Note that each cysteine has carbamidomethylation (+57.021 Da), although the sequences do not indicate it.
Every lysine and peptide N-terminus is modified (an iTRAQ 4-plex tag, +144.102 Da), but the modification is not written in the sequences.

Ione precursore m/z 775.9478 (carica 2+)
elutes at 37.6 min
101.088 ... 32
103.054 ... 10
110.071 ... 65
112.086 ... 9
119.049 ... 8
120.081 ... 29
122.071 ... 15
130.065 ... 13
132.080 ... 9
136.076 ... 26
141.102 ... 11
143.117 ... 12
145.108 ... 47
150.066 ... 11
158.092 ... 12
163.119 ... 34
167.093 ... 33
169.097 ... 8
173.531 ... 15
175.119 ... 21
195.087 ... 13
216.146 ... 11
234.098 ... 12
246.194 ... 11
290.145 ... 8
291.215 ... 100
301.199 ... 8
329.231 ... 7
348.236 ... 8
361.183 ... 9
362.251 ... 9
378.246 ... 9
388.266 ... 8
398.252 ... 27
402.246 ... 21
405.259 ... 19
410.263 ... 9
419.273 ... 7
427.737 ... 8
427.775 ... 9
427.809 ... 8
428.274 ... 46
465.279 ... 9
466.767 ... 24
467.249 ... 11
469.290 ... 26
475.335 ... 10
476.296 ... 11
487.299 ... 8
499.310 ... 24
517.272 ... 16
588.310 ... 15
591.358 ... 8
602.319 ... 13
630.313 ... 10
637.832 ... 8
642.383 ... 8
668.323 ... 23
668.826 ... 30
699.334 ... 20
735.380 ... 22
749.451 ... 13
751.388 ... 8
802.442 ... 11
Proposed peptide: ALSALSDLHAHK
P(correct): 99%
Modifications: only the fixed ones
Elemental formula: C63[13C]6H115N19[15N]2O19
Calculated mass: 1549.8820 Da
Share of listed intensity explained: 37%
Protein match: Hemoglobin subunit alpha (HBA1, P69905)
Neutral mass: 1549.881 Da
Specificity: one end was not made by the enzyme
Annotation:
y1	291.215
imm H	110.071
intact tag	145.108
y2	428.274
b3-H2O	398.252
b4-H2O	469.290
y3	499.310
y5	749.451
b1	216.146
y7-H2O^2	467.249
b7	802.442
y2-H2O	410.263
b4	487.299
a3	388.266
b2	329.231

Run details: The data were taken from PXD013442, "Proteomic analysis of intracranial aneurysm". The sample material stems from Homo sapiens. Sample conditions: material: brain vessel tissue; groups in itraq mix: control and three intracranial aneurysm subgroups (pooled). The digesting enzyme was trypsin. Fragmentation was carried out by HCD, with LTQ Orbitrap as the instrument.